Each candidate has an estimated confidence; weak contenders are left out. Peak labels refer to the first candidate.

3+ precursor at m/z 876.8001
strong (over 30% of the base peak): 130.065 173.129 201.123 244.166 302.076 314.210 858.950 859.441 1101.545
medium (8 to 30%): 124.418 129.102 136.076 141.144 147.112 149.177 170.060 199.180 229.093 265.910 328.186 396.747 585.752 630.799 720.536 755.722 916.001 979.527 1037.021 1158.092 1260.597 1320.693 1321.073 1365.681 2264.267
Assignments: 173.129 = a2, 201.123 = b2, 314.210 = b3, 858.950 = y15++, 979.527 = y18++, 1037.021 = y19++, 1101.545 = y20++, 1158.092 = y21++
Candidate sequences:
  SLLIEDGALPWIVQHANDEAAPIR (probable, 90%)
Formula: C118H186N32O36; Theoretical neutral mass: 2627.3708 Da; Share of listed intensity explained: 45%; Precursor neutral mass: 2627.378 Da; Order taken from the database: S1-L2, G7-L9, P10-R24

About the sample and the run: Organism: Arabidopsis thaliana. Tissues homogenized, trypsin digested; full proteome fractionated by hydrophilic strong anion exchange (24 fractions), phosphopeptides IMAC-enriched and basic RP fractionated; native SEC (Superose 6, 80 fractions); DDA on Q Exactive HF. Recorded for this sample: strain: Columbia-0; genotype: wild type. The proteins were cleaved with trypsin. The instrument was Q Exactive HF, and the fragmentation method was HCD.